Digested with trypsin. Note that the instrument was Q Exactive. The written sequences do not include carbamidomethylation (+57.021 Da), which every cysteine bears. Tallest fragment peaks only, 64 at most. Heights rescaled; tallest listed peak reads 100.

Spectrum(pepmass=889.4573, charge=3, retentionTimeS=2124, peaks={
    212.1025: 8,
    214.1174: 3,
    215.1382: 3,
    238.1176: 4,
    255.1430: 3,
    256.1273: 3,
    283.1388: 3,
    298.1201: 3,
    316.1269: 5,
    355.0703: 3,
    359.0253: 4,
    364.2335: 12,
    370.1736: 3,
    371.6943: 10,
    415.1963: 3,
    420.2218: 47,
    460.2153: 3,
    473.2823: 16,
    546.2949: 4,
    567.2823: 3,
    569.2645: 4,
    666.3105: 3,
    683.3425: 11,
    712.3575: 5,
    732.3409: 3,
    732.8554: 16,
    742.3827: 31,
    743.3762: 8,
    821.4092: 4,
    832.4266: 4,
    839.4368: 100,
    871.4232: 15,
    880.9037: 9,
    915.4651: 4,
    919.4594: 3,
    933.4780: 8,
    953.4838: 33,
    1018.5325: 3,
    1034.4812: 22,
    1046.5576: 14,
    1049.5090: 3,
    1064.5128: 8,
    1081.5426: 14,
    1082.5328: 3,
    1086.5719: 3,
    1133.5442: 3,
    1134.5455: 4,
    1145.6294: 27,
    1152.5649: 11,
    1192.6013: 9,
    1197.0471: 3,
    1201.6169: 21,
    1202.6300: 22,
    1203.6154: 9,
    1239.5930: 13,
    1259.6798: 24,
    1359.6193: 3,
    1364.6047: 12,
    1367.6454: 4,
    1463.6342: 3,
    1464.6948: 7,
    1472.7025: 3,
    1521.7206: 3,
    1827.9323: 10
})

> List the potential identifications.
  LIHPAGNETLVGGPASAQNPPGDQAVR: high

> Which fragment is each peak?
212.1025: internal NP; 214.1174: internal VGG; 215.1382: internal TL; 238.1176: internal PAS-H2O; 256.1273: internal PAS; 283.1388: internal GGPA; 364.2335: b3; 371.6943: y7^2; 420.2218: y8^2; 473.2823: y4; 569.2645: internal PASAQN; 732.8554: y15^2; 742.3827: y7; 832.4266: b8; 839.4368: y8; 915.4651: b9-H2O; 933.4780: b9; 953.4838: y9; 1046.5576: b10; 1064.5128: y10-NH3; 1081.5426: y10; 1134.5455: y11-H2O; 1145.6294: b11; 1152.5649: y11; 1202.6300: b12; 1239.5930: y12; 1259.6798: b13; 1464.6948: y15; 1521.7206: y16; 1827.9323: b19

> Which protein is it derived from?
Uncharacterized protein (FRAAL2000, Q0RP84), residues 71 to 97.